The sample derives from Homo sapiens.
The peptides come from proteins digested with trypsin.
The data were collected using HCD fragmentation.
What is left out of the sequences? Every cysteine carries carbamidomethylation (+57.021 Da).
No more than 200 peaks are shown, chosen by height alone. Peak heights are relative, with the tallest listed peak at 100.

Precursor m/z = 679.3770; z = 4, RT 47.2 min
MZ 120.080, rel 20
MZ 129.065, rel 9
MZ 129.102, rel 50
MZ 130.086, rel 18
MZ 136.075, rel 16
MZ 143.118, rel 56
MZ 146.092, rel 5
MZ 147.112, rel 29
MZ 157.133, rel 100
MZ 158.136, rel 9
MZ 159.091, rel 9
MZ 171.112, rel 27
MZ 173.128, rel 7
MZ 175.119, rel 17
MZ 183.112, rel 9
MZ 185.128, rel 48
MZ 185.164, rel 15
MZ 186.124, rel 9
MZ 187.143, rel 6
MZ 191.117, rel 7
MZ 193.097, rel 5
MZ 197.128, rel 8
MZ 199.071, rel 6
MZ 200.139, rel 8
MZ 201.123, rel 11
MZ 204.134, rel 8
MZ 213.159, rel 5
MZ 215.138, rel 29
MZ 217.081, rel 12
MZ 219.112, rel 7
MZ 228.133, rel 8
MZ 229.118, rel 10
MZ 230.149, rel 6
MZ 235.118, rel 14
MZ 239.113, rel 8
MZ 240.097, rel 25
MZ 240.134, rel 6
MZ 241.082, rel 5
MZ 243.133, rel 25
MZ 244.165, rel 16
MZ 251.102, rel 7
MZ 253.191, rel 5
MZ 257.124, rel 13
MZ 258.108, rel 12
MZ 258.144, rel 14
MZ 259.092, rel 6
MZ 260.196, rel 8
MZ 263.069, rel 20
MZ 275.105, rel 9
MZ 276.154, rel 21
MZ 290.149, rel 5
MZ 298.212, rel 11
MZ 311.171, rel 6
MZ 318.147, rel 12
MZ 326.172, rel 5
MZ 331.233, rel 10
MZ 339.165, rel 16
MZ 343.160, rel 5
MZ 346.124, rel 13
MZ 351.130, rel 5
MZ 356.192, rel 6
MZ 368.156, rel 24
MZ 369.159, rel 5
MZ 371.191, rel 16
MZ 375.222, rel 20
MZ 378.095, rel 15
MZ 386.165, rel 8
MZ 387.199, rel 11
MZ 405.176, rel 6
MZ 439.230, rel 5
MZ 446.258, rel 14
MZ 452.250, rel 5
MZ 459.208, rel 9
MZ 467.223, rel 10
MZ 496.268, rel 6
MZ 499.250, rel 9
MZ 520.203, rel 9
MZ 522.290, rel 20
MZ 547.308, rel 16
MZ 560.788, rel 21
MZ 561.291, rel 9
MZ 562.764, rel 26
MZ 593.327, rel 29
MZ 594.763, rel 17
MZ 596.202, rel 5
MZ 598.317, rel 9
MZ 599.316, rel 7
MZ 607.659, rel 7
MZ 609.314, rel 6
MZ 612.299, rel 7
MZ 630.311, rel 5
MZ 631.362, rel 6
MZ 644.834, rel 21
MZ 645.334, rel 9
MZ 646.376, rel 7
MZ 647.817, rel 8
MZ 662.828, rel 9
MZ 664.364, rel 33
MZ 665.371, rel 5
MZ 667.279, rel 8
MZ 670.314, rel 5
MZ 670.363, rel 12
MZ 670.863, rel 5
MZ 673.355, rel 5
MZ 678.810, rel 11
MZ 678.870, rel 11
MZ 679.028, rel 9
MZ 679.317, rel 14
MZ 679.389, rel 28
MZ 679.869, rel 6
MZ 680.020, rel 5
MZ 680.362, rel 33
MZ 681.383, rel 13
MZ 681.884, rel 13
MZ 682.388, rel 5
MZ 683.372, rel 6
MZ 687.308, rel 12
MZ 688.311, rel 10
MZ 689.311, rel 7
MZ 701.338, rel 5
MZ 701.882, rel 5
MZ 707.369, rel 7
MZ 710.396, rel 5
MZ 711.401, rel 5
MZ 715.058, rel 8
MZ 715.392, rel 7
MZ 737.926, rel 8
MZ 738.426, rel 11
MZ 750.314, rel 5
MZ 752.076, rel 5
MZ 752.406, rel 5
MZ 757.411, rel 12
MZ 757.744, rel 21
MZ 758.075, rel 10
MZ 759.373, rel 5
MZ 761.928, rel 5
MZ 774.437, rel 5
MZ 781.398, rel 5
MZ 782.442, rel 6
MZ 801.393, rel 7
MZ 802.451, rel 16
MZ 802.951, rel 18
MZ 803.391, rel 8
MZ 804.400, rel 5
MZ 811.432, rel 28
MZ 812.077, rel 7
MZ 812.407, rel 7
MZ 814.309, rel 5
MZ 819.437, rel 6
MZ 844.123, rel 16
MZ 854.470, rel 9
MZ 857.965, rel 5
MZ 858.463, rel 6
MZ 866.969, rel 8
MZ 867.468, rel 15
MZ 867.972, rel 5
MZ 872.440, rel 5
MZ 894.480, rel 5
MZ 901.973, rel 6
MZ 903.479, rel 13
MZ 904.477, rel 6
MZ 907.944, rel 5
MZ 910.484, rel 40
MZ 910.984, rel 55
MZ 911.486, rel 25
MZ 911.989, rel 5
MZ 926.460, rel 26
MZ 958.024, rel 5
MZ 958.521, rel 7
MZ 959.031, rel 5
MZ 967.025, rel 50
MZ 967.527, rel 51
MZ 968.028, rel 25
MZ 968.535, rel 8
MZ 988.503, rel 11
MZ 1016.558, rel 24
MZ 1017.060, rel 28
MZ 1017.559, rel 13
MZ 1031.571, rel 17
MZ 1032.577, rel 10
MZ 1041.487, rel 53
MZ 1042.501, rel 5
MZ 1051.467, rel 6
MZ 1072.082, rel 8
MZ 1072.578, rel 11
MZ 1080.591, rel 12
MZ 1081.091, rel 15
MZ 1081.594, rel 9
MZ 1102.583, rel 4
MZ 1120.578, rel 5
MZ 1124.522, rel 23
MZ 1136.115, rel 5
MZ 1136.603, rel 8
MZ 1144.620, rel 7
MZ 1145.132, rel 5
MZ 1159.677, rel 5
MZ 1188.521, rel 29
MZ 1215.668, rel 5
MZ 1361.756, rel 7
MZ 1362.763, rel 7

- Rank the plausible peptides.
  AILEQQVLSEELTTKKEQVSEAIK
Posterior probability: 99%

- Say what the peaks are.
  y1-H2O 129.102 | y1-NH3 130.086 | y1 147.112 | a2 157.133 | a2 13C 158.136 | b2 185.128 | y2 260.196 | b3 298.212 | y3 331.233 | internal SEE 346.124 | internal QQV 356.192 | internal EQQ-H2O 368.156 | internal EQQ-H2O 13C 369.159 | internal LEQ 371.191 | internal EQQ 386.165 | internal LSEE 459.208 | internal LEQQ 499.250 | y5 547.308 | y6 646.376 | y12++ 681.383 | y12++ 13C 681.884 | y12++ 13C2 682.388 | b6 683.372 | y13++ 737.926 | y13++ 13C 738.426 | y7-NH3 757.411 | y7 774.437 | b7 782.442 | y14++ 802.451 | y14++ 13C 802.951 | y22+++ 844.123 | y15-H2O++ 857.965 | y15-NH3++ 858.463 | y15++ 866.969 | y15++ 13C 867.468 | y15++ 13C2 867.972 | y16-NH3++ 901.973 | y8 903.479 | y8 13C 904.477 | y16++ 910.484 | y16++ 13C 910.984 | y16++ 13C2 911.486 | y16++ 13C3 911.989 | y17-H2O++ 958.024 | y17-NH3++ 958.521 | y17-NH3++ 13C 959.031 | y17++ 967.025 | y17++ 13C 967.527 | y17++ 13C2 968.028 | y17++ 13C3 968.535 | y18++ 1016.558 | y18++ 13C 1017.060 | y18++ 13C2 1017.559 | y9 1031.571 | y9 13C 1032.577 | y19-NH3++ 1072.082 | y19-NH3++ 13C 1072.578 | y19++ 1080.591 | y19++ 13C 1081.091 | y19++ 13C2 1081.594 | y20-NH3++ 1136.115 | y20++ 1144.620 | y20++ 13C 1145.132 | y12 1361.756 | y12 13C 1362.763

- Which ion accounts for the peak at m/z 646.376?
  The ion y6 gives the peak at m/z 646.376; it corresponds to the last 6 residues (VSEAIK), charge 1+.